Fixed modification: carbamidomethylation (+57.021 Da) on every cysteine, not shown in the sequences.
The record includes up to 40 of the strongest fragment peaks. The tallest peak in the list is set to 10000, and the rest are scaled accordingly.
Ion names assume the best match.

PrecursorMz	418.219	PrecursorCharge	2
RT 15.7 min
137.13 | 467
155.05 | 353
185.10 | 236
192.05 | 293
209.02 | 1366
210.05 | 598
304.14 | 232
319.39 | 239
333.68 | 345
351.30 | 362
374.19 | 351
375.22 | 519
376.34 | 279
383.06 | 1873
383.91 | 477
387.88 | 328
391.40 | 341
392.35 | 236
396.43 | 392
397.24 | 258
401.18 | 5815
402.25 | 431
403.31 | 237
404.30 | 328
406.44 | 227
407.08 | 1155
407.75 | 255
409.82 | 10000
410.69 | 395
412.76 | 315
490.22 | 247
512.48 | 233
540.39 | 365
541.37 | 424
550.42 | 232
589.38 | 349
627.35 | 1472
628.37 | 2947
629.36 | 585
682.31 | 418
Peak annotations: 137.13 is y1-H2O; 155.05 is y1; 209.02 is b2; 383.06 is y7 2+; 540.39 is y5; 627.35 is y6
Potential peptides:
1) AHSWGAAK(+8) (good, 95%)
Modifications: a heavy SILAC label on K8; Calculated mass: 834.4228 Da; Intensity explained: 16%; Cleavages seen: 4 of 7; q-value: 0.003; Measured neutral mass: 834.423 Da

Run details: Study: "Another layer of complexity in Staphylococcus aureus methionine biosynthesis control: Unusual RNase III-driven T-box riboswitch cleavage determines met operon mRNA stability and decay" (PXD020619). The origin of the sample is Staphylococcus aureus subsp. aureus str. Newman. Protein cleavage by trypsin. MS/MS fragmentation: CID. The fragment scans are low resolution (about ±0.5 m/z).